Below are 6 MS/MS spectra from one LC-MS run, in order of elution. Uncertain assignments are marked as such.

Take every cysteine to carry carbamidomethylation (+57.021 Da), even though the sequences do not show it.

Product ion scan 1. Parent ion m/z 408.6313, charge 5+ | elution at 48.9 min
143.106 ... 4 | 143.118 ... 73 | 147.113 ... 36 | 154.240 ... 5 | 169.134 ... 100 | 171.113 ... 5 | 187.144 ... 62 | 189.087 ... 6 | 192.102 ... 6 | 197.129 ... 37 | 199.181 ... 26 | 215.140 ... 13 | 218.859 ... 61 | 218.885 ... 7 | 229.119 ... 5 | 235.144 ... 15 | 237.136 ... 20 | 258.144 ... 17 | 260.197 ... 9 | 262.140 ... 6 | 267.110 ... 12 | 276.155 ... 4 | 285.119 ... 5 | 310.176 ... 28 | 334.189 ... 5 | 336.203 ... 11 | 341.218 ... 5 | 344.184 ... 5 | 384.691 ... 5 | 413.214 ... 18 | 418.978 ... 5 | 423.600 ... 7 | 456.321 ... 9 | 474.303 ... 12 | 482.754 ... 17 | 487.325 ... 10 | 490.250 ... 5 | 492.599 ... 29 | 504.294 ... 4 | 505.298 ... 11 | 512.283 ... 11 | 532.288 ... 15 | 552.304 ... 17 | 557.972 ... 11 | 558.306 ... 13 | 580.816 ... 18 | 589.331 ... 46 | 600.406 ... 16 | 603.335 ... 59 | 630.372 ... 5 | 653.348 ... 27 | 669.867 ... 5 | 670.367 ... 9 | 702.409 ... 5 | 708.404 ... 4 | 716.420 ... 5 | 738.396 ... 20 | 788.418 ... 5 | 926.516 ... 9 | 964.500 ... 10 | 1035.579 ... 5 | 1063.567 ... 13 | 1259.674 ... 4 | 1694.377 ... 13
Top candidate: GIPVPVHVDRPYPVVHEK as its M+1 isotope, almost certain
Explained intensity: 26%
Bond coverage: 9 of 17
Protein: HL02234p (Vajk3, Q9V3Z9)
Order not fixed by the main ion series: G1-I2, P3-V4, P5-V6, V8-Y12, P13-V14
Interpreted peaks: 147.113 y1; 276.155 y2; 413.214 y3; 512.283 y4; 708.404 y6; 669.867 y11++; 738.396 y12++; 492.599 y12+++; 557.972 y14+++; 171.113 b2; 258.144 y2-H2O; 143.118 a2; 334.189 internal PVH; 336.203 internal VHV; 558.306 y14+++ iso1; 670.367 y11++ iso1

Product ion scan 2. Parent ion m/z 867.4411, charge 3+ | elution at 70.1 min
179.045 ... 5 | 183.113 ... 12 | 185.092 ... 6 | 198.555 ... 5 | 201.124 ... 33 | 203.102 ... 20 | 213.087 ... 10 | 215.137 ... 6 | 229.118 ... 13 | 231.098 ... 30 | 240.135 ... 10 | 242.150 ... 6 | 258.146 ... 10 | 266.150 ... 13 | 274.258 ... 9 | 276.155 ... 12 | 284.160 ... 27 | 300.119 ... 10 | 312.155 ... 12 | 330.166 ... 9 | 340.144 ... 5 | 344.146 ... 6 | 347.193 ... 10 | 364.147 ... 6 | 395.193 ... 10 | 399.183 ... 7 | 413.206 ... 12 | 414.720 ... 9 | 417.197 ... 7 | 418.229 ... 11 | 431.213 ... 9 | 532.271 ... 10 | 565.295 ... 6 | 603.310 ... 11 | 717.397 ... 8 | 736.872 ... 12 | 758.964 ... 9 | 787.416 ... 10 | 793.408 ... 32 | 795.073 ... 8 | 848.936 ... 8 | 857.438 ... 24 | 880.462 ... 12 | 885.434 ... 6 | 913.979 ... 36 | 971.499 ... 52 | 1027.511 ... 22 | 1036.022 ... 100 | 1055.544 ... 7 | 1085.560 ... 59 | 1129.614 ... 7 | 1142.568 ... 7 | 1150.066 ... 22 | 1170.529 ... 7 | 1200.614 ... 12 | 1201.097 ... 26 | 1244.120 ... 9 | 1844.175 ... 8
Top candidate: LSTEVEDLQLEVDRAN[Deamidated]AIANAAEK, highly likely
Explained intensity: 77%
Bond coverage: 17 of 23
Order not fixed by the main ion series: E11-D13, R14-N16, A17-I18, E23-K24
Interpreted peaks: 276.155 y2; 347.193 y3; 418.229 y4; 532.271 y5; 603.310 y6; 787.416 y8; 1129.614 y11; 565.295 y11++; 736.872 y14++; 793.408 y15++; 857.438 y16++; 913.979 y17++; 971.499 y18++; 1036.022 y19++; 1085.560 y20++; 1150.066 y21++; 1200.614 y22++; 1244.120 y23++; 201.124 b2; 431.213 b4; 258.146 y2-H2O; 330.166 y3-NH3; 885.434 y9-NH3; 848.936 y16-NH3++; 1027.511 y19-NH3++; 183.113 b2-H2O; 284.160 b3-H2O; 413.206 b4-H2O; 203.102 internal TE-CO; 213.087 internal TE-H2O; 229.118 internal EV; 231.098 internal TE; 242.150 internal LQ; 344.146 internal VED; 417.197 internal STEV

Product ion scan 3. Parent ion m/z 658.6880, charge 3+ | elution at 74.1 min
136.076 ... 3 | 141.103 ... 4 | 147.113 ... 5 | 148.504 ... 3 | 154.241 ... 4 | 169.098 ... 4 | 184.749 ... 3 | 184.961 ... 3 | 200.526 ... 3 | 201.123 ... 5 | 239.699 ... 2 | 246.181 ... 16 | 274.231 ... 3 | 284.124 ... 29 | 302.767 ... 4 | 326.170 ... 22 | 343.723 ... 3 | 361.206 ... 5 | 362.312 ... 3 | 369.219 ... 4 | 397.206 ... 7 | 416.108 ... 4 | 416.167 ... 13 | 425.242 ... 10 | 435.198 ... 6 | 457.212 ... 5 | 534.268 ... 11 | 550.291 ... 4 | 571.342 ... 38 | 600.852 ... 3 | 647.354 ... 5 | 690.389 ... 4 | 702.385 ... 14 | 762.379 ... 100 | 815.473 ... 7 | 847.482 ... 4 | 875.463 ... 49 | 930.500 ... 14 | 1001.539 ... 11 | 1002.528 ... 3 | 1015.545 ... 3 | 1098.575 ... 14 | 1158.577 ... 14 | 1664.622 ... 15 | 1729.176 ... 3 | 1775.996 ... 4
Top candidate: RYDVLDLPADIMPLDVK as its M+1 isotope, almost certain
Explained intensity: 80%
Bond coverage: 13 of 16
Order not fixed by the main ion series: R1-D3, P13-L14
Interpreted peaks: 147.113 y1; 246.181 y2; 361.206 y3; 571.342 y5; 702.385 y6; 815.473 y7; 930.500 y8; 1001.539 y9; 1098.575 y10; 435.198 b3; 534.268 b4; 647.354 b5; 762.379 b6; 875.463 b7; 1158.577 b10; 141.103 internal PA-CO; 169.098 internal PA; 284.124 internal PAD; 326.170 internal DLP; 397.206 internal DLPA; 425.242 internal PLDV; 457.212 internal DIMP; 136.076 Y immonium

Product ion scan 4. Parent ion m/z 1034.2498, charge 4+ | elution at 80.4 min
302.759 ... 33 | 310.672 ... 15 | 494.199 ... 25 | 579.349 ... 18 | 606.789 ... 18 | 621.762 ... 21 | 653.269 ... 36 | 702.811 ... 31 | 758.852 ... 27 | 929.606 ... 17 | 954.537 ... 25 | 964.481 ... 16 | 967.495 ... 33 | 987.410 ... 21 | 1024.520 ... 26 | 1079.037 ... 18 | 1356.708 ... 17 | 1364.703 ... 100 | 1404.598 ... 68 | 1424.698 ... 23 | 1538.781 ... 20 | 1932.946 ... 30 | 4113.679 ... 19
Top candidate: HHSVSEYM[Oxidation]FGNVPTNELQIYTWQDATLHELTSLVR as its M+2 isotope, about even; alternatively HHSVSEYM[Oxidation]FGNVPTNELQIYTWQ[Deamidated]DATLHELTSLVR as its M+1 isotope, less likely; alternatively HHSVSEYM[Oxidation]FGNVPTN[Deamidated]ELQIYTWQDATLHELTSLVR as its M+1 isotope, less likely
The extra dalton could be deamidation or an isotope peak.
Interpreted peaks (best match): 954.537 y8; 1932.946 y16; 1364.703 y23++; 987.410 b8; 494.199 b8++; 653.269 b11++; 1404.598 b12; 702.811 b12++; 1079.037 y18-NH3++

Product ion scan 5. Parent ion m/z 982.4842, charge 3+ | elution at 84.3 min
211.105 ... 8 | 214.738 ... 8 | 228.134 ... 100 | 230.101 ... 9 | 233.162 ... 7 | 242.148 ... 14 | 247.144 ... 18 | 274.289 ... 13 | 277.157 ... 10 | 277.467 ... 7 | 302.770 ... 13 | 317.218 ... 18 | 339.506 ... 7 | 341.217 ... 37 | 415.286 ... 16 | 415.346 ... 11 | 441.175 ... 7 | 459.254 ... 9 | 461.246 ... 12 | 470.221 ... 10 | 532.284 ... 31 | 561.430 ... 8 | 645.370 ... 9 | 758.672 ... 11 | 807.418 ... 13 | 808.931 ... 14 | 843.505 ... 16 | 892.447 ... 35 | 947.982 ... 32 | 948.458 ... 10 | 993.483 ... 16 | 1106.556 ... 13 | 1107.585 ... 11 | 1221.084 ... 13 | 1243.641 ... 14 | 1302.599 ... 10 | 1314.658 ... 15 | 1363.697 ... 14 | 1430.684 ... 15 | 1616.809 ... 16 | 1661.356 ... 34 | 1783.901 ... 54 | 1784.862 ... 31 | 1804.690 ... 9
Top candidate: LNLYLDDWQPASVDAHLADDLFDGLK as its M+1 isotope, highly likely
Explained intensity: 47%
Bond coverage: 10 of 25
Protein: Muscle-specific protein 300 kDa, isoform G (Msp300, M9MRJ4)
Order not fixed by the main ion series: L1-N2, L5-Q9, P10-D14, A18-D19, D20-D23, G24-K26
Interpreted peaks: 317.218 y3; 807.418 y7; 993.483 y9; 1106.556 y10; 1243.641 y11; 1314.658 y12; 1783.901 y17; 892.447 y17++; 1221.084 y22++; 1302.599 y23++; 228.134 b2; 341.217 b3; 211.105 b2-NH3; 277.157 internal LY; 470.221 internal PASVD

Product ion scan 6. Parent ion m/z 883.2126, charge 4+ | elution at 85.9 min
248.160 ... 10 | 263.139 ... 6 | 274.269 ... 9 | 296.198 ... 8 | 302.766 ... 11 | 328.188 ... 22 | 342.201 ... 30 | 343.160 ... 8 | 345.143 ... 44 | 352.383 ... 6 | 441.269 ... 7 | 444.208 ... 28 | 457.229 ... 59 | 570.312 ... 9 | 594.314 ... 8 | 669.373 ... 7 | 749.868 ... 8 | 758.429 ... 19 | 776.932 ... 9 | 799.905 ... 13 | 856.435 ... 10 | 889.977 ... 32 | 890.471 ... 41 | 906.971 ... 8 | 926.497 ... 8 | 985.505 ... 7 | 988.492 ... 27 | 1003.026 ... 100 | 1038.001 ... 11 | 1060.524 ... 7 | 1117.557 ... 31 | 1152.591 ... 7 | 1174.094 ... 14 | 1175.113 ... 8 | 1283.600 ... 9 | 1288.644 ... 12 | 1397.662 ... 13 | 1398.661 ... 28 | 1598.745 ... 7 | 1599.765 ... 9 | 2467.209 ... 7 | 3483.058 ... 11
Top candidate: TDQVVQALVDLINDPEPEHPLRAELAEEFLK as its M+1 isotope, more likely than not; alternatively TDQVVQ[Deamidated]ALVDLINDPEPEHPLRAELAEEFLK, less likely
The extra dalton could be deamidation or an isotope peak.
Protein: Ubiquitin-conjugating enzyme E2-18 kDa (Ubc10, Q7K738)
Interpreted peaks (best match): 776.932 y13++; 889.977 y15++; 1003.026 y17++; 1060.524 y18++; 1117.557 y19++; 1174.094 y20++; 345.143 b3; 444.208 b4; 594.314 y10-H2O++; 328.188 internal LVD; 342.201 internal DLI; 343.160 internal DQV; 441.269 internal LVDL; 890.471 y15++ iso1

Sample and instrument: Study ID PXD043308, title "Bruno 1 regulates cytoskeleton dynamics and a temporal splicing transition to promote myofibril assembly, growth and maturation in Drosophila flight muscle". Source organism: Drosophila melanogaster. Experimental condition: material: flight muscle. The digesting enzyme was trypsin. MS instrument: Q Exactive HF | fragmentation: HCD.